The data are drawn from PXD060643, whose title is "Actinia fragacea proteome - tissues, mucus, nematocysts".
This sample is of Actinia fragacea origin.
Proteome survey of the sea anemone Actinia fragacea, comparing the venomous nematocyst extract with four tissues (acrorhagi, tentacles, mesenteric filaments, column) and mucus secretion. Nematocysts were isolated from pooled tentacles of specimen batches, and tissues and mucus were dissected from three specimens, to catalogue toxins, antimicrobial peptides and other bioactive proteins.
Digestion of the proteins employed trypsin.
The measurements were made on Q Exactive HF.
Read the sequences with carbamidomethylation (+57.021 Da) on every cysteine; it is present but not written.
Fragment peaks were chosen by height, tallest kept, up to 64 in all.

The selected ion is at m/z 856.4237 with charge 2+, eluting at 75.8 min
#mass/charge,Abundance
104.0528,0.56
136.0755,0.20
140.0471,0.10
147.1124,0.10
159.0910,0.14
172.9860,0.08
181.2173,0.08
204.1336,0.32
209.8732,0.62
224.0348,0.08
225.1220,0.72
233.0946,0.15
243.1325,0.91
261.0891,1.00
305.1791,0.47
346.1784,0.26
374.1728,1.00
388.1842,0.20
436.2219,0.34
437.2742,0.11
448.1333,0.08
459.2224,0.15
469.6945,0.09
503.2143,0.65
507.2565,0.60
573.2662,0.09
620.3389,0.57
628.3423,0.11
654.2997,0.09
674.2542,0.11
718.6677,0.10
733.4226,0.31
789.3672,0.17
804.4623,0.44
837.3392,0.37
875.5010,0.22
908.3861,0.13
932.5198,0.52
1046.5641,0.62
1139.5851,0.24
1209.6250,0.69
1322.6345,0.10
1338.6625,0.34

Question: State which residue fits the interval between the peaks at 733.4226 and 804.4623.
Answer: The spacing of 71.0397 matches alanine (A), whose residue mass is 71.0371.

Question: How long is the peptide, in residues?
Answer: 16 residues long.

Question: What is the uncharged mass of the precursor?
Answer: The neutral mass is 1710.833 Da, from (m/z − 1.00728) × 2.

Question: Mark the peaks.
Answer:
147.1124 → y1+
204.1336 → y2+
305.1791 → y3+
436.2219 → y4+
507.2565 → y5+
620.3389 → y6+
733.4226 → y7+
804.4623 → y8+
875.5010 → y9+
932.5198 → y10+
1046.5641 → y11+
1209.6250 → y12+
1338.6625 → y13+
243.1325 → b2+
374.1728 → b3+
503.2143 → b4+
837.3392 → b7+
908.3861 → b8+
225.1220 → b2-H2O+
346.1784 → a3+
233.0946 → MT internal
261.0891 → ME internal
104.0528 → Imm-M
136.0755 → Imm-Y

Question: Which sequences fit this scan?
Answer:
#1 [+42.0106]-SIMEYNGAAIIAMTGK - 99%

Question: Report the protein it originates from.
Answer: Proteasome subunit beta (LOC116295665, A0A6P8HVM2, Actinia tenebrosa), residues 2 to 17.